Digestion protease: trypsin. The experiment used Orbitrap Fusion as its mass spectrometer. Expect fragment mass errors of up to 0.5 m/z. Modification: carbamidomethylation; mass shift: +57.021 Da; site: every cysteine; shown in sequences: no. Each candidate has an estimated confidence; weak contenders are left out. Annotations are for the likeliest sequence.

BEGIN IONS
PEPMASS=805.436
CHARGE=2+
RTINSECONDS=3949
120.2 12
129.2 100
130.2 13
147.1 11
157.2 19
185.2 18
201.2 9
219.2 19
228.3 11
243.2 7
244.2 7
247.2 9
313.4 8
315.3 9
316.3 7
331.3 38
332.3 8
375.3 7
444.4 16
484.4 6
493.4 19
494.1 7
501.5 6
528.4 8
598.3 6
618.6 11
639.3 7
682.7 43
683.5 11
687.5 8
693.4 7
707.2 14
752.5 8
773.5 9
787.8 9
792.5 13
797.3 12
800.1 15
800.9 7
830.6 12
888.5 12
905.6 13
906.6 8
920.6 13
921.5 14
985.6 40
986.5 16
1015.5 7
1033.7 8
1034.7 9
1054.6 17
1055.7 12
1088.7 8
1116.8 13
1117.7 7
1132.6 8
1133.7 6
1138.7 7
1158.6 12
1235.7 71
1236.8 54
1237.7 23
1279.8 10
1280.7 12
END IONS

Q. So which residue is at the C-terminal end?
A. Lysine [K].

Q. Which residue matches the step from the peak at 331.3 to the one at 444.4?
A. A gap of 113.1 fits leucine or isoleucine (L/I), residue mass 113.1.

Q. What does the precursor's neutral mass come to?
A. The m/z less the proton mass (1.00728), all multiplied by 2, is 1608.857 Da.

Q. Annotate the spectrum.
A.
y(1) +K 147.1
y(3) +PS 331.3
y(4) +L 444.4
y(11) 1235.7
y(11)^2+ 618.6
y(12)^2+ +K 682.7
b(2) +FV 247.2
b(3) +K 375.3
b(11) 1279.8
y(1)-18 129.2
y(3)-18 313.4
a(2) 219.2
y(8) or b(8) 920.6
y(11) M+1 1236.8

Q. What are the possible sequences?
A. {"FVKPAFDDFVLPSK": "very high, 99%"}

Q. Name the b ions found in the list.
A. b2, b3 and b11.